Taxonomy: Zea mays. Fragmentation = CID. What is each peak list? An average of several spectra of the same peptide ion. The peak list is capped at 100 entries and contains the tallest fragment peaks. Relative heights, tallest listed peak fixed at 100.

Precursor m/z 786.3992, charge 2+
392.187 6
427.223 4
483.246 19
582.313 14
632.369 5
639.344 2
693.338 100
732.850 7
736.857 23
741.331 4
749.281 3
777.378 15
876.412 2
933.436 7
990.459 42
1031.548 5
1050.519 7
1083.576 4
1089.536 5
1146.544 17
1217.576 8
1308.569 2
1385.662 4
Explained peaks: b6 (483.246); b7 (582.313); b8 (639.344); y15^2 (693.338); y16^2 (736.857); p-18^2 (777.378); y8 (876.412); y9 (933.436); y10 (990.459); y11 (1089.536); y12 (1146.544); y13 (1217.576); b15-18 (1308.569); y15 (1385.662)
Plausible peptides:
- VSPAAGVGGDDLEGTVK (0.99)
PTMs: none; Formula: C66H110N18O26; Matched intensity: 86%; Bonds covered: 8 of 16